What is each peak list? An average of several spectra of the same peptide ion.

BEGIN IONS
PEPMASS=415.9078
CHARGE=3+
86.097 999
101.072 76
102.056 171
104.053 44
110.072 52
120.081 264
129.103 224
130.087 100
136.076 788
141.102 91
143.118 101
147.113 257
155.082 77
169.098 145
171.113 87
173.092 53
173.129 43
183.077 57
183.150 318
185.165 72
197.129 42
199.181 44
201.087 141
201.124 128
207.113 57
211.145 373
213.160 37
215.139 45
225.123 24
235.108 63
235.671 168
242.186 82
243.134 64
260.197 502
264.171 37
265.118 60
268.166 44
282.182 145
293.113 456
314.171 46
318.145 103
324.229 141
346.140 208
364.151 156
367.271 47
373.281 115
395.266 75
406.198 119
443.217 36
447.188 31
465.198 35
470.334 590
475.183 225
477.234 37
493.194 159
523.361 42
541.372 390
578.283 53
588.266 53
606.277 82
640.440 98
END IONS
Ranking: {"EAYELVAPILK": "confident, 99%"}
Modifications: none; Bonds covered: 9 of 10
Marked peaks: y1 at 147.113; y2 at 260.197; y3 at 373.281; y4 at 470.334; y4++ at 235.671; y5 at 541.372; y6 at 640.440; b2 at 201.087; b3 at 364.151; b4 at 493.194; b5 at 606.277; y1-H2O at 129.103; y1-NH3 at 130.087; y2-H2O at 242.186; b2-H2O at 183.077; b3-H2O at 346.140; b4-H2O at 475.183; b5-H2O at 588.266; a1 at 102.056; a2 at 173.092; a4 at 465.198; a5 at 578.283; internal-AP-CO at 141.102; internal-VA-CO at 143.118; internal-AP at 169.098; internal-VA at 171.113; internal-PI-CO at 183.150; internal-LV-CO at 185.165; internal-AY-CO at 207.113; internal-PI at 211.145; internal-LV at 213.160; internal-EL-CO at 215.139; internal-EL-H2O at 225.123; internal-AY at 235.108; internal-EL at 243.134; internal-YE-CO at 265.118; internal-VAP at 268.166; internal-API at 282.182; internal-YE at 293.113; internal-PIL at 324.229; internal-APIL at 395.266; internal-YEL at 406.198; internal-AYEL at 477.234; imm. L/I at 86.097; imm. Y at 136.076

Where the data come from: Species: Escherichia coli. The fragments were produced by HCD.